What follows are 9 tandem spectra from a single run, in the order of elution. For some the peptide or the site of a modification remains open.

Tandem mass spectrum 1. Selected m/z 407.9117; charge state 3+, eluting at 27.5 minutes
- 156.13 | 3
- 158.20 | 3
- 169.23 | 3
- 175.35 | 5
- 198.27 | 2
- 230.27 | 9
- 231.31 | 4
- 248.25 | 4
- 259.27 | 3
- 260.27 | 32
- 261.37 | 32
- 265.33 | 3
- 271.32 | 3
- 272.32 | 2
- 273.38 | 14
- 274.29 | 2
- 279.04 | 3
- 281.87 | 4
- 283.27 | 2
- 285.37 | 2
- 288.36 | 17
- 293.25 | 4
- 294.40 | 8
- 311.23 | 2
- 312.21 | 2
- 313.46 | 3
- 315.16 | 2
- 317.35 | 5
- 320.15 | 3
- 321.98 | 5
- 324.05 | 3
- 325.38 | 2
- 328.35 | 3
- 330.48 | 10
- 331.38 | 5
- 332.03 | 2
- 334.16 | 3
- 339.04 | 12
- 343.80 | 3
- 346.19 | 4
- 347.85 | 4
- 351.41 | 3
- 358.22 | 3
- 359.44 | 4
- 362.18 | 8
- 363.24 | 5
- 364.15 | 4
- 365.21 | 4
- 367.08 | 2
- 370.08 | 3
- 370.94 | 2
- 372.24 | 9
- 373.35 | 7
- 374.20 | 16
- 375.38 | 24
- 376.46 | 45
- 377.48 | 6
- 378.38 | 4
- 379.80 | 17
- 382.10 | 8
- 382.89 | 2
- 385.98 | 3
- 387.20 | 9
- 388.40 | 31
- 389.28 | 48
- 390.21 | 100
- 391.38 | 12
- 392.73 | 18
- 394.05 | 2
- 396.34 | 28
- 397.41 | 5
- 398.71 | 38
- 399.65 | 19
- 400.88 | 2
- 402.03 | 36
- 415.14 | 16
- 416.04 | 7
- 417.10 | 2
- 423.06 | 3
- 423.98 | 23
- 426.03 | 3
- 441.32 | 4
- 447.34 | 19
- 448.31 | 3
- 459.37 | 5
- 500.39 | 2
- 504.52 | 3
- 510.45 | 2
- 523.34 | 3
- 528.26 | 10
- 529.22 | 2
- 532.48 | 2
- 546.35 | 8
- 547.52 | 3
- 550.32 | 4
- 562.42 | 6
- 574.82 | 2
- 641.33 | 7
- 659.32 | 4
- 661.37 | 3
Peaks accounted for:
* 230.27 = b2++
* 339.04 = y4++
* 376.46 = y1
* 377.48 = y1 isotope
* 382.10 = y5++
* 388.40 = b5++
* 402.03 = p-H2O+++
* 423.98 = b6++ or y6-H2O++
* 447.34 = y2
* 448.31 = y2 isotope
* 459.37 = b2
* 528.26 = b3-H2O
* 529.22 = b3-H2O isotope
* 546.35 = b3
* 547.52 = b3 isotope
* 562.42 = y3
Shortlist:
- K(tmt)TSNDAK(tmt) - less likely, 30%
- (tmt)-KTSNDAK(tmt) - less likely, 10%
Too few site-determining ions to place the modification firmly.

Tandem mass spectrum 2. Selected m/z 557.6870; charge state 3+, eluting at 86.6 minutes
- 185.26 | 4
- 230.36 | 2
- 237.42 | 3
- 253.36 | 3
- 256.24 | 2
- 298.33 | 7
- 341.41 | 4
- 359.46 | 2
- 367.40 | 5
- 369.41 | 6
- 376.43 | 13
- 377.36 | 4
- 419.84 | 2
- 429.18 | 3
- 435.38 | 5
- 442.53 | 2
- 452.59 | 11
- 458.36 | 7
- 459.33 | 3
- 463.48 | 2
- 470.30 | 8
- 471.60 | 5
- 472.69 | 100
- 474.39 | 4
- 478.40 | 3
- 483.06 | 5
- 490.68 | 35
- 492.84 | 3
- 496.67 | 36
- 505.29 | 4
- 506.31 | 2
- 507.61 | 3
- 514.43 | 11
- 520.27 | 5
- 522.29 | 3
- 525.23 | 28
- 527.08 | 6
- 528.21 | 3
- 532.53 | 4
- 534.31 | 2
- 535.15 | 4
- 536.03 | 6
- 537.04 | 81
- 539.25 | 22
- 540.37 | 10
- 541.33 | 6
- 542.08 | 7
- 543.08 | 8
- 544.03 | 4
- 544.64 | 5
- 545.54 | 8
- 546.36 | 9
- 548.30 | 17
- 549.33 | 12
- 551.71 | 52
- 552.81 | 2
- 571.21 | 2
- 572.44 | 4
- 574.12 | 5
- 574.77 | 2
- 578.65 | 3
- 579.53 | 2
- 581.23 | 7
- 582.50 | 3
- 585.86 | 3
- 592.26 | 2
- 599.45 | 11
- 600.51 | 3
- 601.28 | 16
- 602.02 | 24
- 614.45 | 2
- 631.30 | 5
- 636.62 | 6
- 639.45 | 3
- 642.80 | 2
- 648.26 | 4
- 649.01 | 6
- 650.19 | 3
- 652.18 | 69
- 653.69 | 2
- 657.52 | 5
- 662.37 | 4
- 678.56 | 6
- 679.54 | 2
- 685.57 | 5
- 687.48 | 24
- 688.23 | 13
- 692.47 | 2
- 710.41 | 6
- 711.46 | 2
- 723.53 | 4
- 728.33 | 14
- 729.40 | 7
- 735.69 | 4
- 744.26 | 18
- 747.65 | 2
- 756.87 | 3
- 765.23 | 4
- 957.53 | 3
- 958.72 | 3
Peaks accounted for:
* 185.26 = b2
* 298.33 = b3
* 369.41 = b4
* 376.43 = y1
* 377.36 = y1 isotope
* 470.30 = b5
* 472.69 = y4++
* 496.67 = y9+++
* 537.04 = y5++
* 551.71 = p-H2O+++
* 599.45 = b6
* 600.51 = b6 isotope
* 601.28 = y6++
* 652.18 = y7++
* 687.48 = y8++
* 728.33 = b7
* 729.40 = b7 isotope
* 744.26 = y9++
Shortlist:
- LALATEEPIK(tmt)K(tmt) - almost certain, 99%
Source protein: Ectonucleotide pyrophosphatase/phosphodiesterase family member 3 (Enpp3, Q6DYE8)
Protein positions: 5-15

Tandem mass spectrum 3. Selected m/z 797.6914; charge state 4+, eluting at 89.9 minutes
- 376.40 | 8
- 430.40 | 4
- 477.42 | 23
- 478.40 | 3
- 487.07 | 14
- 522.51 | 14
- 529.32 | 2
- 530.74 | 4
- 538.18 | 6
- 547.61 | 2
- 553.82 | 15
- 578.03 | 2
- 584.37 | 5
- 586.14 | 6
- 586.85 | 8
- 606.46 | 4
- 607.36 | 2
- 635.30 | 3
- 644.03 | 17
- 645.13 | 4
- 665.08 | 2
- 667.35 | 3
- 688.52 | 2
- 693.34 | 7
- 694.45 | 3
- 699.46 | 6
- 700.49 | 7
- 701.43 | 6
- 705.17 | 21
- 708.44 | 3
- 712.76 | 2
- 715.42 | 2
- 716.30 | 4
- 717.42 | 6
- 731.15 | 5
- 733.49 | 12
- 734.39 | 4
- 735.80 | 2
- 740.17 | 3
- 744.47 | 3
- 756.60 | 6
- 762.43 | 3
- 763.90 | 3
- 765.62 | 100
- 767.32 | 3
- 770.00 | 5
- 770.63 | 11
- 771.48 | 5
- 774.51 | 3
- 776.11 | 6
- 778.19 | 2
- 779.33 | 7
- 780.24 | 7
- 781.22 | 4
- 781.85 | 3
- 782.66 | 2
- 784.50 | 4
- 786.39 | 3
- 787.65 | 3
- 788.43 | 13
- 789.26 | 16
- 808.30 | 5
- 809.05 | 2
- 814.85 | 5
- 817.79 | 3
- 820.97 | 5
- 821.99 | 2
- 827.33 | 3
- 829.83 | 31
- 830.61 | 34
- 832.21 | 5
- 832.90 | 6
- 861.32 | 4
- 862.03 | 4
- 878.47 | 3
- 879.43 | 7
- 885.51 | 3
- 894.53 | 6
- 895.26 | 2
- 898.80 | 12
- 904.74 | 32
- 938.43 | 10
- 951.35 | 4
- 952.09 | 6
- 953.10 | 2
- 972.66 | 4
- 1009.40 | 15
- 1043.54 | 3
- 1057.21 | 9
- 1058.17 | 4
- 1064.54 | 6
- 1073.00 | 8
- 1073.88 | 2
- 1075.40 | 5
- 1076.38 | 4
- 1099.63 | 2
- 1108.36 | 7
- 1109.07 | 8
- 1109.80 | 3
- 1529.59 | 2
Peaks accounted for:
* 376.40 = y1
* 477.42 = y2
* 478.40 = y2 isotope
* 487.07 = b6++
* 522.51 = b7++
* 553.82 = y11+++
* 586.85 = b8++
* 606.46 = y3
* 644.03 = b9++
* 693.34 = y4
* 694.45 = y4 isotope
* 705.17 = b14+++
* 733.49 = y16-H2O+++
* 765.62 = b11++
* 770.63 = b16+++
* 808.30 = y5
* 829.83 = y11++
* 879.43 = y6
* 894.53 = y12++
* 904.74 = b20+++
* 938.43 = b21+++ or y21-H2O+++
* 972.66 = b6
* 1009.40 = y14++
* 1043.54 = b7
* 1057.21 = b14++
* 1073.00 = y15++
Shortlist:
- K(tmt)PYQLIAQDNEPEK(tmt)PVADSETK(tmt) - about even, 50%
- (tmt)-KPYQLIAQDNEPEK(tmt)PVADSETK(tmt) - about even, 50%
Too few site-determining ions to place the modification firmly.
Source protein: Excitatory amino acid transporter 1 (Slc1a3, P56564)
Protein positions: 521-542

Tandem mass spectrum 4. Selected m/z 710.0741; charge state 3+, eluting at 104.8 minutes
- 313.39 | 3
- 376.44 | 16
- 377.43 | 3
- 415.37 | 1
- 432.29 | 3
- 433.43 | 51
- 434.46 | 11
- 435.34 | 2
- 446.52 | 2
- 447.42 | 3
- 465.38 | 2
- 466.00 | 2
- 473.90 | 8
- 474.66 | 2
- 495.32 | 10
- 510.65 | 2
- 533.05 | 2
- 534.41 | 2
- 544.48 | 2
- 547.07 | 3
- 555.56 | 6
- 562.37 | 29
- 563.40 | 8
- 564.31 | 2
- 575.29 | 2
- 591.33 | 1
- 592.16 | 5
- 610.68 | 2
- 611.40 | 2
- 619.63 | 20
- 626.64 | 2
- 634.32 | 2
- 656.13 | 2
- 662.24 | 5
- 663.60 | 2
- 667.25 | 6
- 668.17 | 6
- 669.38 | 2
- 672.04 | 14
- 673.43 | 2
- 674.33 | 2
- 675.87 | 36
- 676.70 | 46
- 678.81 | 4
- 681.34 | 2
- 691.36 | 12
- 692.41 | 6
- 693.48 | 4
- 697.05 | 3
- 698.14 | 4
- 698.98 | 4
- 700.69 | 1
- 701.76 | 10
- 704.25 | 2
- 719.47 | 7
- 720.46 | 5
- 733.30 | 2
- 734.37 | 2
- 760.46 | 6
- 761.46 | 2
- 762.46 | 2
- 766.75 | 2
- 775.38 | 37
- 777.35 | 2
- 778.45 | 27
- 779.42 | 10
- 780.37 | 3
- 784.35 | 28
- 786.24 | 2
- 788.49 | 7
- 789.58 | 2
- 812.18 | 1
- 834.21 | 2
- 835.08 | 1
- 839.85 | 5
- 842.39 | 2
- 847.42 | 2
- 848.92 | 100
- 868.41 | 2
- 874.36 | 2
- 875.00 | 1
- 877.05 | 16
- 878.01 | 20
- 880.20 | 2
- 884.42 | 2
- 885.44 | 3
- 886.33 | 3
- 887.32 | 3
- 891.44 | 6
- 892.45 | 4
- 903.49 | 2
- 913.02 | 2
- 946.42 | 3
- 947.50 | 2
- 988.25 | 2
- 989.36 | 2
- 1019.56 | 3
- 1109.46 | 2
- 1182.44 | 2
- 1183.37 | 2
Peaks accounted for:
* 376.44 = y1
* 377.43 = y1 isotope
* 433.43 = y2
* 434.46 = y2 isotope
* 473.90 = b6++
* 555.56 = b7++
* 562.37 = y3
* 563.40 = y3 isotope
* 619.63 = b8++
* 673.43 = y4-H2O
* 675.87 = b9++
* 691.36 = y4
* 692.41 = y4 isotope
* 719.47 = b10++
* 760.46 = y5-H2O
* 775.38 = b11-H2O++ or b11-NH3++
* 778.45 = y5
* 779.42 = y5 isotope
* 784.35 = b11++
* 848.92 = b12++
* 877.05 = b13++ or y13-H2O++
* 891.44 = y6
* 892.45 = y6 isotope
* 1019.56 = y7
Shortlist:
- K(tmt)YIVNVYQISEEGK(tmt) - more likely than not, 75%
- (tmt)-KYIVNVYQISEEGK(tmt) - less likely, 25%
Too few site-determining ions to place the modification firmly.
Source protein: Fibronectin (Fn1, P11276)
Protein positions: 784-797

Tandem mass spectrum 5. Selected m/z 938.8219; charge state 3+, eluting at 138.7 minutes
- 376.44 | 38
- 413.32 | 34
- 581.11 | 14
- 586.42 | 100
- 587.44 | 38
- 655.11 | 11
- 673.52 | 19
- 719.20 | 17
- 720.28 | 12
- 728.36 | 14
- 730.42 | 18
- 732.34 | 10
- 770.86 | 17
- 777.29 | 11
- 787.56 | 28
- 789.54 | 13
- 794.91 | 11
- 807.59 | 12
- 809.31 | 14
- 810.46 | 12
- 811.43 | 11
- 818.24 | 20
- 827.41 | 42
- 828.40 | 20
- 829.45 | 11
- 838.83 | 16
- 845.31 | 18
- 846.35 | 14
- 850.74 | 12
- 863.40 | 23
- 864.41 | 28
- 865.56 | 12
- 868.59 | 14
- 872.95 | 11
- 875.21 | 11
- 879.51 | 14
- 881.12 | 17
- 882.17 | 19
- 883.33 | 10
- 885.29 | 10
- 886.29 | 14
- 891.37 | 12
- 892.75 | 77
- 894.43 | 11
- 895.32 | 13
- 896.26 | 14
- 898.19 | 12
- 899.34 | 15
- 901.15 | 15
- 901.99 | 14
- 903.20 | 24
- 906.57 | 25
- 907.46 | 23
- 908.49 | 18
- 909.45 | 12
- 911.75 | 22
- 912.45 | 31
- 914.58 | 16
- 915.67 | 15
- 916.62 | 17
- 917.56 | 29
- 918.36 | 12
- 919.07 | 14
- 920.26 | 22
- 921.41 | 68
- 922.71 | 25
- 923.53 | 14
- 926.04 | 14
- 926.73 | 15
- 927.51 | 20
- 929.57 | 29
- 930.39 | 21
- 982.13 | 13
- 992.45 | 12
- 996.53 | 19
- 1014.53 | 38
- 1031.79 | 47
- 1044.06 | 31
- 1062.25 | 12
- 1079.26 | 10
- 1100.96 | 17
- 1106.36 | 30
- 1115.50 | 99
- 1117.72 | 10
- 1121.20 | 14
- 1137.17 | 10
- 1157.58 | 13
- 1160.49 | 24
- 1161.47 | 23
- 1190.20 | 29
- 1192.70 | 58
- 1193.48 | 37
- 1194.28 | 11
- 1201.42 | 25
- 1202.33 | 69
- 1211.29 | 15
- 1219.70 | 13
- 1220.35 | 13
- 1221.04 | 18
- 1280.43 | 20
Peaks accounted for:
* 376.44 = y1
* 413.32 = b6
* 586.42 = y3
* 587.44 = y3 isotope
* 673.52 = y4
* 728.36 = b9
* 730.42 = y5
* 787.56 = y6
* 789.54 = y13++
* 818.24 = y14++
* 827.41 = b18-H2O++
* 868.59 = y15++
* 886.29 = b19++
* 891.37 = b10
* 912.45 = y16++
* 916.62 = y7
* 992.45 = b11
* 1014.53 = b21++
* 1044.06 = y18++
* 1106.36 = b24-H2O++
* 1115.50 = b24++
* 1117.72 = y19++
* 1220.35 = b26++
Shortlist:
- AGGAGVPAFYTSTGYGTLVQEGGSPIK(tmt) - almost certain, 98%
Source protein: Succinyl-CoA:3-ketoacid coenzyme A transferase 1, mitochondrial (Oxct1, Q9D0K2)
Protein positions: 147-173

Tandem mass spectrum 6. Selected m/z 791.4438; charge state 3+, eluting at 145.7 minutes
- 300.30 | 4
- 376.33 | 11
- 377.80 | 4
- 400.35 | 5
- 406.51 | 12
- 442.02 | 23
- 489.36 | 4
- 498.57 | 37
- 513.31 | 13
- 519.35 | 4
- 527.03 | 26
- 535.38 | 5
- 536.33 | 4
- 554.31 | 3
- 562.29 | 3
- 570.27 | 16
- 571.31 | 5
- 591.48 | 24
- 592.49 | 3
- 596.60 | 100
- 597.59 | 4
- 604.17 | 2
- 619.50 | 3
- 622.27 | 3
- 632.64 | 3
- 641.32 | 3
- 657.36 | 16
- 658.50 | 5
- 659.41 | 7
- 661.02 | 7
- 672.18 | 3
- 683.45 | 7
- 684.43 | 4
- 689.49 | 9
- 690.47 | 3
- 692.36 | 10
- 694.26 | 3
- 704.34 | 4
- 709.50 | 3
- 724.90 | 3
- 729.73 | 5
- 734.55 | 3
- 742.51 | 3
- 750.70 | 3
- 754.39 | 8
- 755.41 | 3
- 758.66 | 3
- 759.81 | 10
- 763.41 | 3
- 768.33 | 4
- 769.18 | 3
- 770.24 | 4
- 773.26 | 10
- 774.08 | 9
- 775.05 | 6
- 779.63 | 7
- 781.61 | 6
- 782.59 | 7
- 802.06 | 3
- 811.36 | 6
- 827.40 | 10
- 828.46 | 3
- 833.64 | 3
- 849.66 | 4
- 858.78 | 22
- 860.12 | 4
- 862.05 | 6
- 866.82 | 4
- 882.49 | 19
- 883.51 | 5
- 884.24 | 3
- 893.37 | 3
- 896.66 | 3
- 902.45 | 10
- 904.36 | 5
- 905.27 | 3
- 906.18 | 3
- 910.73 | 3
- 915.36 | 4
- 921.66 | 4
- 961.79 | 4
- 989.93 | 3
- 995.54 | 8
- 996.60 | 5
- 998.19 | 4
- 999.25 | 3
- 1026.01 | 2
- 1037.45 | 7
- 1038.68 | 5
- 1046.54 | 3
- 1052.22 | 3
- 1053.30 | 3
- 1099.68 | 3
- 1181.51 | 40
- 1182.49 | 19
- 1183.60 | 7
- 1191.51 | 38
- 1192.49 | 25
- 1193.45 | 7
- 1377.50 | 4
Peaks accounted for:
* 400.35 = b2
* 406.51 = b7++
* 442.02 = b8++
* 498.57 = b9++
* 513.31 = b3 or y5
* 527.03 = b10++
* 570.27 = y6 or b4
* 591.48 = b11++
* 596.60 = y13++
* 657.36 = y7
* 658.50 = y7 isotope
* 683.45 = b5
* 684.43 = b5 isotope
* 689.49 = y15++
* 754.39 = b6
* 755.41 = b6 isotope
* 811.36 = b7
* 827.40 = y9
* 828.46 = y9 isotope
* 858.78 = b17++
* 882.49 = b8
* 883.51 = b8 isotope
* 902.45 = y20++ or b18++
* 995.54 = b9
* 996.60 = b9 isotope
* 1037.45 = y11
* 1181.51 = b11
* 1182.49 = b11 isotope
* 1191.51 = y13
* 1192.49 = y13 isotope
Shortlist:
- (tmt)-GLP(ox)GIAGALGEPGPLGISGPP(ox)GAR - more likely than not, 70%
- (tmt)-GLP(ox)GIAGALGEPGPLGISGP(ox)PGAR - less likely, 5%
Too few site-determining ions to place the modification firmly.

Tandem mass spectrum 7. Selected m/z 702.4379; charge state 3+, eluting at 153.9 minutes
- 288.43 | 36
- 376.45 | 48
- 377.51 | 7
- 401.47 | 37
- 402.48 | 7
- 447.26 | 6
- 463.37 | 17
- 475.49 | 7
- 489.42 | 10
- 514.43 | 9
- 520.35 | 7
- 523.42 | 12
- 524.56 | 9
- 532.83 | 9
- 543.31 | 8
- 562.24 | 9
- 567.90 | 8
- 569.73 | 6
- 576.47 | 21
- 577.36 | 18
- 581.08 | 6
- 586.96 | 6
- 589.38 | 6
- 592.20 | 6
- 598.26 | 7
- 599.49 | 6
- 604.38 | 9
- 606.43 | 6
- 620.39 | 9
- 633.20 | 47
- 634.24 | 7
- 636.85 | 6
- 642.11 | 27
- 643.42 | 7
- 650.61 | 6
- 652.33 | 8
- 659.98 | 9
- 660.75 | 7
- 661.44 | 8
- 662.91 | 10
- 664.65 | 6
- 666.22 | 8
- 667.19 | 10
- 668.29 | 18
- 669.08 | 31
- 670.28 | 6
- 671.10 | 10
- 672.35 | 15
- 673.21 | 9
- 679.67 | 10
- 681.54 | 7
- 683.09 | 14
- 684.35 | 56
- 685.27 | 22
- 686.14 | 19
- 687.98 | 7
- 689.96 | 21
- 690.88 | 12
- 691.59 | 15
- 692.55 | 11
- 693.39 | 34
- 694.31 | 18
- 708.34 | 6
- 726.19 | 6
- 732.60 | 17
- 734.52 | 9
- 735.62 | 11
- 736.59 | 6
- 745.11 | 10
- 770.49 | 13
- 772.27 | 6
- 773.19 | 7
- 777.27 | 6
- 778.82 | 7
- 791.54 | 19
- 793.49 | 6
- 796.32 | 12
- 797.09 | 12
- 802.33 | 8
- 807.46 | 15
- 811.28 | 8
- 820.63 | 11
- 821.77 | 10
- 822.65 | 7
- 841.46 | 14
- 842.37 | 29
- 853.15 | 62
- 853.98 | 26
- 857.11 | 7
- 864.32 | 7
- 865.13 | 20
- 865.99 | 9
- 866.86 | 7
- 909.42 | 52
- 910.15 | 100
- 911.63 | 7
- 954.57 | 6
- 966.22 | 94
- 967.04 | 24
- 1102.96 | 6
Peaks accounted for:
* 288.43 = y2
* 401.47 = y3
* 402.48 = y3 isotope
* 514.43 = y4
* 576.47 = b8++
* 633.20 = b9++
* 732.60 = b11++
* 770.49 = y6
* 793.49 = b5-H2O
* 796.32 = b12++
* 811.28 = b5
* 841.46 = y7
* 853.15 = b13++
* 909.42 = b14++
* 954.57 = y8
* 966.22 = b15++
Shortlist:
- K(tmt)QLPDVQLLAQQLLLR - highly likely, 90%
Source protein: Prostaglandin G/H synthase 1 (Ptgs1, P22437)
Protein positions: 171-186

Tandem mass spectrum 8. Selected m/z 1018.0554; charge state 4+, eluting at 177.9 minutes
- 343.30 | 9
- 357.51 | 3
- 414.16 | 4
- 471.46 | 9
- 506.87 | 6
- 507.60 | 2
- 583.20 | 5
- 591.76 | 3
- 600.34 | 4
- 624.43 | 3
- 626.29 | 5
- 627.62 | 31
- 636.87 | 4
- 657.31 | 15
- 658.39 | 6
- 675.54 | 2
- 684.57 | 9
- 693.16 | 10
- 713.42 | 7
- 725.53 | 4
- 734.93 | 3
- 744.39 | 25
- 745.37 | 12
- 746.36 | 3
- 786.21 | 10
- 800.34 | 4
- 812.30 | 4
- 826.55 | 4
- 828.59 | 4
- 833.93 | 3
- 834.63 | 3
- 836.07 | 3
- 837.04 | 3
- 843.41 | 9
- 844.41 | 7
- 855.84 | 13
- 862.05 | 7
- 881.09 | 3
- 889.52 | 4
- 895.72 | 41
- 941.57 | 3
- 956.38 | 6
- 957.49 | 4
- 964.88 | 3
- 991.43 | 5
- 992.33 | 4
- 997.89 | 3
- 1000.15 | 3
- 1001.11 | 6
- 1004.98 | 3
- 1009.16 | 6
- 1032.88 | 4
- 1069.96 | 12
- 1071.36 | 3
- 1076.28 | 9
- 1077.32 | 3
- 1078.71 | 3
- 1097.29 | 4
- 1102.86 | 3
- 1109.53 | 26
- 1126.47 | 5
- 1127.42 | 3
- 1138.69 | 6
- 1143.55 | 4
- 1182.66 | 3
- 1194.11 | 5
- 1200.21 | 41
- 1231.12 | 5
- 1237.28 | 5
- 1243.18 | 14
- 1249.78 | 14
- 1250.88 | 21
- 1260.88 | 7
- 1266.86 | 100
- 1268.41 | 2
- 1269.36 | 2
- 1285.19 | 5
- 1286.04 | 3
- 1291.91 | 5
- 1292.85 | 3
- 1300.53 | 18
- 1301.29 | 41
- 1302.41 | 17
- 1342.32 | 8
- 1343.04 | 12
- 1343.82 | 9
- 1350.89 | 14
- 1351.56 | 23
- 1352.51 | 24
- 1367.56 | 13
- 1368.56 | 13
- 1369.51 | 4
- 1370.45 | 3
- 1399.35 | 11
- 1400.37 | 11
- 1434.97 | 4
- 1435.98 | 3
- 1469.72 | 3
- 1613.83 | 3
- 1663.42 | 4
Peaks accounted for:
* 343.30 = y3
* 471.46 = y4 or b7++
* 600.34 = b4
* 657.31 = y5
* 658.39 = y5 isotope
* 684.57 = y12++
* 693.16 = b12++
* 713.42 = b5
* 744.39 = y6
* 745.37 = y6 isotope
* 826.55 = b6
* 843.41 = y7
* 895.72 = y24+++
* 941.57 = b7
* 956.38 = y8
* 957.49 = y8 isotope
* 1069.96 = b19++
* 1138.69 = y10-H2O
* 1182.66 = b10-H2O
* 1249.78 = y22++
* 1285.19 = y23++
* 1300.53 = b23++
* 1342.32 = b24-H2O++
* 1343.04 = y24++
* 1351.56 = b24++
* 1367.56 = y12
* 1368.56 = y12 isotope
* 1399.35 = y25++
* 1434.97 = y26++
Shortlist:
- (tmt)-SSPVIIDASTAIDAPSNLRFLTTTPNSLLVSWQAPR isolated at M+1 - almost certain, 98%
Source protein: Fibronectin (Fn1, P11276)
Protein positions: 1982-2017

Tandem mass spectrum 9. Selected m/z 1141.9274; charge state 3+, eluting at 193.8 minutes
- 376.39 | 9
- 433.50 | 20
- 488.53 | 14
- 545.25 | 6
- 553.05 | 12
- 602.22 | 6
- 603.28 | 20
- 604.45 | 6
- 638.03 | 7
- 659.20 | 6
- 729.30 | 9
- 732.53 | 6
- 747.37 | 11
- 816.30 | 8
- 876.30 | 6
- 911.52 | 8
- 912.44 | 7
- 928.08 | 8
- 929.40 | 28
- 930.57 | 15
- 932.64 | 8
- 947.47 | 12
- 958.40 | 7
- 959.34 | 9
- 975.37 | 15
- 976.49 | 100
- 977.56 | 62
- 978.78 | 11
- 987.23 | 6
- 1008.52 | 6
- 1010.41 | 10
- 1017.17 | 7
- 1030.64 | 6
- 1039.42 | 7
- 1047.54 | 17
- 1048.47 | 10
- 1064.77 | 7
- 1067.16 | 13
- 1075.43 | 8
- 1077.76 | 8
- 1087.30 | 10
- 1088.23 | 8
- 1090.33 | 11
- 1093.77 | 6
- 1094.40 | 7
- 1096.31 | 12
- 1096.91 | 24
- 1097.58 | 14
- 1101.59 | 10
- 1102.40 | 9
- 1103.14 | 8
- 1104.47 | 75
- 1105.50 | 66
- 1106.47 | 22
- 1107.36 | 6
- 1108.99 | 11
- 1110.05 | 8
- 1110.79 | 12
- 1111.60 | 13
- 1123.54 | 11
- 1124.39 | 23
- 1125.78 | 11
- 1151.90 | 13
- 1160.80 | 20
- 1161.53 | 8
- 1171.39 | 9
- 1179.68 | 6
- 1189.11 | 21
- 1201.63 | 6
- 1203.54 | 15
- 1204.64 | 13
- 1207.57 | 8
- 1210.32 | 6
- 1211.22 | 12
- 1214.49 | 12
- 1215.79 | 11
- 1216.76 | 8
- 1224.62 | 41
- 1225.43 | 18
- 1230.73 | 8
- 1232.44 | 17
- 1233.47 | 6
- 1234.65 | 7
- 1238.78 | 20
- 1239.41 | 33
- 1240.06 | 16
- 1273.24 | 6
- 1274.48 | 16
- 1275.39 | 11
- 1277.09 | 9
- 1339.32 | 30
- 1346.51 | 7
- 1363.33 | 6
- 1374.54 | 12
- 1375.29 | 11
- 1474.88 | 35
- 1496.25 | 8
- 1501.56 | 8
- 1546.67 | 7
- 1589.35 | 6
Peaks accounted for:
* 545.25 = b6-H2O
* 602.22 = y10++
* 603.28 = y4
* 604.45 = y4 isotope
* 729.30 = b8-H2O
* 747.37 = b8
* 816.30 = b9-H2O
* 929.40 = b10-H2O
* 930.57 = b10-H2O isotope
* 947.47 = b10
* 958.40 = y7-H2O
* 975.37 = y17++
* 976.49 = y7
* 977.56 = y7 isotope
* 1039.42 = y18++
* 1047.54 = y8
* 1048.47 = y8 isotope
* 1075.43 = b21++
* 1096.91 = y19++
* 1104.47 = y9
* 1105.50 = y9 isotope
* 1160.80 = b23++
* 1189.11 = b24++
* 1201.63 = y21-H2O++
* 1203.54 = y10
* 1204.64 = y10 isotope
* 1214.49 = b13-H2O
* 1224.62 = b25++
* 1232.44 = b13
* 1233.47 = b13 isotope
* 1239.41 = y22++
* 1273.24 = b26++
* 1274.48 = y11
* 1275.39 = y11 isotope
* 1339.32 = y24++
* 1374.54 = y25++
* 1474.88 = y27++
* 1496.25 = b30++
Shortlist:
- SAFGISIASIGDINQDGFQDIAVGAPFEGLGK(tmt) - almost certain, 99%
Source protein: Integrin alpha-3 (Itga3, Q62470)
Protein positions: 368-399

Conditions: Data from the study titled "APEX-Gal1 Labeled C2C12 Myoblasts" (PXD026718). Source species: Mus musculus. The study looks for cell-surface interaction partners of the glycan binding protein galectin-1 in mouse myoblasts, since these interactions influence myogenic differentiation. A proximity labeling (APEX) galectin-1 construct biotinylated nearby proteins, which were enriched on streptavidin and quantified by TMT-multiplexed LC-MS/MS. Lysate methanol-precipitated, dissolved in urea, reduced with TCEP, alkylated with iodoacetamide, biotinylated proteins enriched on streptavidin beads, trypsin digested, TMT labeled and pooled; EASY PepMap RSLC C18 nanoLC on Orbitrap Fusion Tribrid. Recorded for this sample: strain: C2C12; material: myoblast cells; treatment: APEX-galectin-1 proximity labeling; extract: streptavidin enrichment of biotinylated proteins. Protein cleavage by trypsin. Setup: Orbitrap Fusion, CID. The fragment scans are low resolution (about ±0.5 m/z).